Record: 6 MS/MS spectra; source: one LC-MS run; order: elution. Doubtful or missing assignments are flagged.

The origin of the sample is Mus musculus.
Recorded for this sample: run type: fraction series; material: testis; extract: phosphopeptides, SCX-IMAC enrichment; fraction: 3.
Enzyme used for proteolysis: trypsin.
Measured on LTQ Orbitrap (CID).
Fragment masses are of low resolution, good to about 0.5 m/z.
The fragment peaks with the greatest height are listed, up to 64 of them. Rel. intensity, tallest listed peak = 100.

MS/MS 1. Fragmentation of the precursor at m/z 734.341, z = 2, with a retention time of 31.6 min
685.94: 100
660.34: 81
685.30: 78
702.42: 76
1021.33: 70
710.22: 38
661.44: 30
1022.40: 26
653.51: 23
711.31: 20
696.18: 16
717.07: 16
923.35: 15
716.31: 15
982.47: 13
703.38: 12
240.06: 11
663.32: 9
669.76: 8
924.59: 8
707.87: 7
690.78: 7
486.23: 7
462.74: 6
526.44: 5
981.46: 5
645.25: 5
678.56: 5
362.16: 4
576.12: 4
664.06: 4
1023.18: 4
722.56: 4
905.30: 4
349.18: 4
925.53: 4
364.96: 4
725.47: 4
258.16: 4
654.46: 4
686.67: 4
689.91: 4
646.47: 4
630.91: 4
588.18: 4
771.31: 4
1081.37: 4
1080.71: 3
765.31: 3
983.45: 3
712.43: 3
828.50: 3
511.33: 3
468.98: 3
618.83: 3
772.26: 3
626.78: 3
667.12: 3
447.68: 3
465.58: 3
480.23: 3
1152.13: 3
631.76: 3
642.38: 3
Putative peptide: [+42.0106]-M[+15.9949]EKPPS[+79.9663]PPPPPR (confidence 90%)
Modifications: acetylation on the N-terminus, oxidation on M1 and phosphorylation on S6; Explained intensity: 44%; Bond coverage: 3 of 11; Precursor neutral mass: 1466.667 Da
Fragment annotation:
685.94: 100 = none
660.34: 81 = y6
685.30: 78 = precursor-H3PO4²⁺
702.42: 76 = none
1021.33: 70 = y9
710.22: 38 = b6-H3PO4
661.44: 30 = y6+i
1022.40: 26 = y9+i
653.51: 23 = none
711.31: 20 = b6-H3PO4+i
696.18: 16 = none
717.07: 16 = none
923.35: 15 = y9-H3PO4
716.31: 15 = none
982.47: 13 = none
703.38: 12 = none
240.06: 11 = none
663.32: 9 = none
669.76: 8 = none
924.59: 8 = none
707.87: 7 = none
690.78: 7 = none
486.23: 7 = none
462.74: 6 = none
526.44: 5 = none
981.46: 5 = none
645.25: 5 = none
678.56: 5 = none
362.16: 4 = none
576.12: 4 = none
664.06: 4 = none
1023.18: 4 = none
722.56: 4 = none
905.30: 4 = b7
349.18: 4 = none
925.53: 4 = none
364.96: 4 = none
725.47: 4 = none
258.16: 4 = none
654.46: 4 = none
686.67: 4 = none
689.91: 4 = none
646.47: 4 = none
630.91: 4 = none
588.18: 4 = none
771.31: 4 = none
1081.37: 4 = b9-H2O
1080.71: 3 = none
765.31: 3 = none
983.45: 3 = none
712.43: 3 = none
828.50: 3 = none
511.33: 3 = none
468.98: 3 = none
618.83: 3 = none
772.26: 3 = none
626.78: 3 = none
667.12: 3 = none
447.68: 3 = none
465.58: 3 = none
480.23: 3 = none
1152.13: 3 = none
631.76: 3 = none
642.38: 3 = y6-H2O

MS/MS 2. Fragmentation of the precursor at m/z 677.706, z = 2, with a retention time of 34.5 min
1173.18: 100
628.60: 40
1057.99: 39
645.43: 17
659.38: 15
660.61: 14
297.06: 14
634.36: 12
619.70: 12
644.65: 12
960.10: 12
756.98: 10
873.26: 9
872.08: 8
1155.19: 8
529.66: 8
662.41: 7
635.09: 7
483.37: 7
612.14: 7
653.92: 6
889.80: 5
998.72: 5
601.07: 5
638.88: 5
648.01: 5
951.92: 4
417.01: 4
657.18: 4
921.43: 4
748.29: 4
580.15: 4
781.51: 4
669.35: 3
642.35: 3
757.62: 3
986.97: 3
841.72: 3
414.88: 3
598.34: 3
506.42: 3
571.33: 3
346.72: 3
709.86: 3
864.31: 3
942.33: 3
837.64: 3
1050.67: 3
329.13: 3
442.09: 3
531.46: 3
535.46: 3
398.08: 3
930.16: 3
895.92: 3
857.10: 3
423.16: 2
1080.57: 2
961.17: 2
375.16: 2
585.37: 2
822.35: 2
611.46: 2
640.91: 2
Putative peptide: VMDS[+79.9663]DEDDADY (confidence 99%)
Modifications: phosphorylation on S4; Explained intensity: 48%; Bond coverage: 4 of 10; Precursor neutral mass: 1353.397 Da
Fragment annotation:
1173.18: 100 = b10
628.60: 40 = precursor-H3PO4²⁺
1057.99: 39 = b9
645.43: 17 = none
659.38: 15 = none
660.61: 14 = none
297.06: 14 = y2
634.36: 12 = none
619.70: 12 = none
644.65: 12 = none
960.10: 12 = b9-H3PO4
756.98: 10 = b6
873.26: 9 = none
872.08: 8 = b7
1155.19: 8 = b10-H2O
529.66: 8 = none
662.41: 7 = none
635.09: 7 = none
483.37: 7 = none
612.14: 7 = none
653.92: 6 = none
889.80: 5 = none
998.72: 5 = none
601.07: 5 = none
638.88: 5 = none
648.01: 5 = none
951.92: 4 = none
417.01: 4 = none
657.18: 4 = none
921.43: 4 = none
748.29: 4 = none
580.15: 4 = y5-H2O
781.51: 4 = none
669.35: 3 = none
642.35: 3 = none
757.62: 3 = none
986.97: 3 = none
841.72: 3 = none
414.88: 3 = b4-H3PO4
598.34: 3 = none
506.42: 3 = none
571.33: 3 = none
346.72: 3 = none
709.86: 3 = none
864.31: 3 = none
942.33: 3 = none
837.64: 3 = none
1050.67: 3 = none
329.13: 3 = none
442.09: 3 = none
531.46: 3 = none
535.46: 3 = none
398.08: 3 = none
930.16: 3 = none
895.92: 3 = none
857.10: 3 = none
423.16: 2 = none
1080.57: 2 = none
961.17: 2 = b9-H3PO4+i
375.16: 2 = none
585.37: 2 = none
822.35: 2 = none
611.46: 2 = none
640.91: 2 = none

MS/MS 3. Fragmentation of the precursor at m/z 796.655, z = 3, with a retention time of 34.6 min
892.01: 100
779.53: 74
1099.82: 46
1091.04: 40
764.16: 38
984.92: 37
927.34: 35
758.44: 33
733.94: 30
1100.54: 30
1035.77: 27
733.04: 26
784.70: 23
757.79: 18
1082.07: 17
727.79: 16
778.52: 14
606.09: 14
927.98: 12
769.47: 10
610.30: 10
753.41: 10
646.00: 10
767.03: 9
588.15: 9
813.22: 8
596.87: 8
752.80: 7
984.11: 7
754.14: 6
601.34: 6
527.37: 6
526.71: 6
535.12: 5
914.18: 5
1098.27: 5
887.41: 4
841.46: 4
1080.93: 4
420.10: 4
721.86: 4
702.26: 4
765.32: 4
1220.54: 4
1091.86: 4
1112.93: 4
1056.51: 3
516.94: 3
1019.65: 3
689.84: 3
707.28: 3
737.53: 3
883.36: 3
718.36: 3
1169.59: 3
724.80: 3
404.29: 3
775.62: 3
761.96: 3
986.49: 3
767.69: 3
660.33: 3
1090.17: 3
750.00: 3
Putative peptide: [+42.0106]-M[+15.9949]ETDAPQPGLAS[+79.9663]PDSPHDPC[+57.0215]K (confidence 95%)
Modifications: acetylation on the N-terminus, oxidation on M1, phosphorylation on S12 and carbamidomethylation on C20; Explained intensity: 51%; Bond coverage: 9 of 20; Precursor neutral mass: 2386.943 Da
Fragment annotation:
892.01: 100 = y16²⁺
779.53: 74 = y14²⁺
1099.82: 46 = y20²⁺
1091.04: 40 = none
764.16: 38 = precursor-H3PO4³⁺
984.92: 37 = y18²⁺
927.34: 35 = y17²⁺
758.44: 33 = none
733.94: 30 = none
1100.54: 30 = none
1035.77: 27 = y19²⁺
733.04: 26 = none
784.70: 23 = none
757.79: 18 = none
1082.07: 17 = none
727.79: 16 = none
778.52: 14 = none
606.09: 14 = b5
927.98: 12 = none
769.47: 10 = b15-H3PO4²⁺
610.30: 10 = y10²⁺
753.41: 10 = none
646.00: 10 = y11²⁺
767.03: 9 = none
588.15: 9 = none
813.22: 8 = b7-H2O
596.87: 8 = none
752.80: 7 = none
984.11: 7 = none
754.14: 6 = none
601.34: 6 = none
527.37: 6 = none
526.71: 6 = none
535.12: 5 = b4
914.18: 5 = none
1098.27: 5 = b10
887.41: 4 = none
841.46: 4 = none
1080.93: 4 = none
420.10: 4 = b3
721.86: 4 = none
702.26: 4 = y12²⁺
765.32: 4 = none
1220.54: 4 = none
1091.86: 4 = none
1112.93: 4 = none
1056.51: 3 = none
516.94: 3 = b4-H2O
1019.65: 3 = none
689.84: 3 = none
707.28: 3 = none
737.53: 3 = none
883.36: 3 = none
718.36: 3 = none
1169.59: 3 = none
724.80: 3 = none
404.29: 3 = none
775.62: 3 = none
761.96: 3 = none
986.49: 3 = y19-H3PO4²⁺
767.69: 3 = none
660.33: 3 = none
1090.17: 3 = none
750.00: 3 = none

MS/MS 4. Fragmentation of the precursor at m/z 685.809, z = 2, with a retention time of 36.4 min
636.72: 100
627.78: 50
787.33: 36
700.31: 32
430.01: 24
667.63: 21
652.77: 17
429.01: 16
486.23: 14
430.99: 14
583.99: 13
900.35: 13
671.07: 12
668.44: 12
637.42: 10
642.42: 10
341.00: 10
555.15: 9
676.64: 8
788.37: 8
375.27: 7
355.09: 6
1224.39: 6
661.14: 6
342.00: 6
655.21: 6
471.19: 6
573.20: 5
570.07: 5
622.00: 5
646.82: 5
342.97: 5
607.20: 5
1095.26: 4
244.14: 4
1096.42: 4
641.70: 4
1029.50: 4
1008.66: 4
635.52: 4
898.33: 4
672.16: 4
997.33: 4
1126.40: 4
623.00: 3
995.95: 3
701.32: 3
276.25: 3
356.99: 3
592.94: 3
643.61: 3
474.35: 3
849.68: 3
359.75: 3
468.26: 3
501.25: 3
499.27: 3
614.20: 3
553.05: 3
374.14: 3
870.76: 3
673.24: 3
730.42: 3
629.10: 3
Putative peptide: SS[+79.9663]SELSPEVVEK (confidence 60%); else S[+79.9663]SSELSPEVVEK (confidence 20%); else SSS[+79.9663]ELSPEVVEK (confidence 15%)
These differ only in where the modification sits.
Precursor neutral mass: 1369.603 Da
Fragment annotation for the first candidate:
636.72: 100 = precursor-H3PO4²⁺
627.78: 50 = none
787.33: 36 = y7
700.31: 32 = y6
430.01: 24 = none
667.63: 21 = none
652.77: 17 = none
429.01: 16 = none
486.23: 14 = b5-H3PO4
430.99: 14 = none
583.99: 13 = b5
900.35: 13 = y8
671.07: 12 = b6
668.44: 12 = none
637.42: 10 = none
642.42: 10 = y11²⁺
341.00: 10 = none
555.15: 9 = none
676.64: 8 = precursor-H2O²⁺
788.37: 8 = y7+i
375.27: 7 = y3
355.09: 6 = none
1224.39: 6 = b11
661.14: 6 = none
342.00: 6 = none
655.21: 6 = none
471.19: 6 = none
573.20: 5 = b6-H3PO4
570.07: 5 = none
622.00: 5 = none
646.82: 5 = none
342.97: 5 = none
607.20: 5 = none
1095.26: 4 = b10
244.14: 4 = b3-H3PO4
1096.42: 4 = none
641.70: 4 = none
1029.50: 4 = y9
1008.66: 4 = none
635.52: 4 = none
898.33: 4 = b9-H3PO4
672.16: 4 = b6+i
997.33: 4 = b10-H3PO4
1126.40: 4 = b11-H3PO4
623.00: 3 = none
995.95: 3 = none
701.32: 3 = y6+i
276.25: 3 = none
356.99: 3 = none
592.94: 3 = none
643.61: 3 = none
474.35: 3 = y4
849.68: 3 = none
359.75: 3 = none
468.26: 3 = none
501.25: 3 = none
499.27: 3 = none
614.20: 3 = none
553.05: 3 = none
374.14: 3 = none
870.76: 3 = none
673.24: 3 = none
730.42: 3 = none
629.10: 3 = none

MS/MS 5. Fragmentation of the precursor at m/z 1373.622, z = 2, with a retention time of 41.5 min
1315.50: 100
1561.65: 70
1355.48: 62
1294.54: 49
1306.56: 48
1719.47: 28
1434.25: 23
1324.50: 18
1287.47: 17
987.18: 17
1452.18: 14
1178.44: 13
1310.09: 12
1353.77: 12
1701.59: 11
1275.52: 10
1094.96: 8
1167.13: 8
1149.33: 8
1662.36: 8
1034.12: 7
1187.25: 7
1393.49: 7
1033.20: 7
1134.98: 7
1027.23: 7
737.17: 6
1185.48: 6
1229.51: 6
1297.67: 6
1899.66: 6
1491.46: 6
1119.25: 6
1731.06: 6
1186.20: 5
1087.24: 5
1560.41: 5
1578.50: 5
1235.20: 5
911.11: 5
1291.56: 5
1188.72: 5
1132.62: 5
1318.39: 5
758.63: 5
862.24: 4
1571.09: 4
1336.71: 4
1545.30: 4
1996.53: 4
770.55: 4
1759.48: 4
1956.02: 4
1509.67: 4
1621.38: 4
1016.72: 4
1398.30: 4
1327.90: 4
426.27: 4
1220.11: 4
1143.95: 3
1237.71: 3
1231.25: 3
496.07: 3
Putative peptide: TASISSS[+79.9663]PSEGTPAVGSYGC[+57.0215]TPQSLPK (confidence 65%); else TASISS[+79.9663]SPSEGTPAVGSYGC[+57.0215]TPQSLPK (confidence 20%); else another sequence or form (confidence 15%)
These differ only in where the modification sits.
Precursor neutral mass: 2745.229 Da
Fragment annotation for the first candidate:
1315.50: 100 = none
1561.65: 70 = y15
1355.48: 62 = none
1294.54: 49 = y12
1306.56: 48 = none
1719.47: 28 = y17
1434.25: 23 = b15-H2O
1324.50: 18 = precursor-H3PO4²⁺
1287.47: 17 = y25²⁺
987.18: 17 = y9
1452.18: 14 = b15
1178.44: 13 = y23-H2O²⁺
1310.09: 12 = none
1353.77: 12 = none
1701.59: 11 = y17-H2O
1275.52: 10 = none
1094.96: 8 = y22-H3PO4²⁺
1167.13: 8 = b12-H2O
1149.33: 8 = none
1662.36: 8 = none
1034.12: 7 = none
1187.25: 7 = y23²⁺
1393.49: 7 = y13
1033.20: 7 = none
1134.98: 7 = none
1027.23: 7 = b10
737.17: 6 = none
1185.48: 6 = none
1229.51: 6 = none
1297.67: 6 = none
1899.66: 6 = none
1491.46: 6 = b16-H2O
1119.25: 6 = none
1731.06: 6 = none
1186.20: 5 = none
1087.24: 5 = b12-H3PO4
1560.41: 5 = none
1578.50: 5 = b17-H2O
1235.20: 5 = none
911.11: 5 = none
1291.56: 5 = none
1188.72: 5 = none
1132.62: 5 = none
1318.39: 5 = none
758.63: 5 = none
862.24: 4 = none
1571.09: 4 = none
1336.71: 4 = none
1545.30: 4 = none
1996.53: 4 = none
770.55: 4 = none
1759.48: 4 = b18
1956.02: 4 = none
1509.67: 4 = none
1621.38: 4 = none
1016.72: 4 = y20²⁺
1398.30: 4 = none
1327.90: 4 = none
426.27: 4 = none
1220.11: 4 = none
1143.95: 3 = y22²⁺
1237.71: 3 = none
1231.25: 3 = none
496.07: 3 = none

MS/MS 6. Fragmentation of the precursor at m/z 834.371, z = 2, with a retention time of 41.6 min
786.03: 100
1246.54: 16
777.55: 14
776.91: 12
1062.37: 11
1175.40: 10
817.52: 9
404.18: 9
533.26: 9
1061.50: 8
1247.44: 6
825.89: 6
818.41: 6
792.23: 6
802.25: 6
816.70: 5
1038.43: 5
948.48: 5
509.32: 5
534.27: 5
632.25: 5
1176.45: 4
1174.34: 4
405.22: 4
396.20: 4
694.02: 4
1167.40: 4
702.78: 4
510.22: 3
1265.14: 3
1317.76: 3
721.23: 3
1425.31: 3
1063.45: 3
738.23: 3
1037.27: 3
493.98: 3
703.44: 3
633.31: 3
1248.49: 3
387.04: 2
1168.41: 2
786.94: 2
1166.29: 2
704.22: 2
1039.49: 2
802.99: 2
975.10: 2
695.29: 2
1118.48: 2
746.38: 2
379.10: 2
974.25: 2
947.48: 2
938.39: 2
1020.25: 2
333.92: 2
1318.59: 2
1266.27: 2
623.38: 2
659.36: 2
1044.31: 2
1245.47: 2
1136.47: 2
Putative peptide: S[+79.9663]PSAALNDSLVEC[+57.0215]PK (confidence 95%)
Modifications: phosphorylation on S1 and carbamidomethylation on C13; Explained intensity: 18%; Bond coverage: 5 of 14; Precursor neutral mass: 1666.727 Da
Fragment annotation:
786.03: 100 = none
1246.54: 16 = b12-H2O
777.55: 14 = none
776.91: 12 = none
1062.37: 11 = none
1175.40: 10 = none
817.52: 9 = none
404.18: 9 = y3
533.26: 9 = y4
1061.50: 8 = y9
1247.44: 6 = none
825.89: 6 = none
818.41: 6 = none
792.23: 6 = none
802.25: 6 = none
816.70: 5 = none
1038.43: 5 = none
948.48: 5 = none
509.32: 5 = b6-H3PO4
534.27: 5 = none
632.25: 5 = y5
1176.45: 4 = none
1174.34: 4 = none
405.22: 4 = none
396.20: 4 = b5-H3PO4
694.02: 4 = none
1167.40: 4 = none
702.78: 4 = none
510.22: 3 = none
1265.14: 3 = none
1317.76: 3 = none
721.23: 3 = b7
1425.31: 3 = none
1063.45: 3 = none
738.23: 3 = b8-H3PO4
1037.27: 3 = none
493.98: 3 = none
703.44: 3 = none
633.31: 3 = none
1248.49: 3 = none
387.04: 2 = none
1168.41: 2 = none
786.94: 2 = none
1166.29: 2 = none
704.22: 2 = none
1039.49: 2 = none
802.99: 2 = none
975.10: 2 = none
695.29: 2 = none
1118.48: 2 = b11-NH3
746.38: 2 = none
379.10: 2 = none
974.25: 2 = none
947.48: 2 = none
938.39: 2 = b10-H3PO4
1020.25: 2 = none
333.92: 2 = none
1318.59: 2 = none
1266.27: 2 = none
623.38: 2 = b7-H3PO4
659.36: 2 = none
1044.31: 2 = none
1245.47: 2 = none
1136.47: 2 = none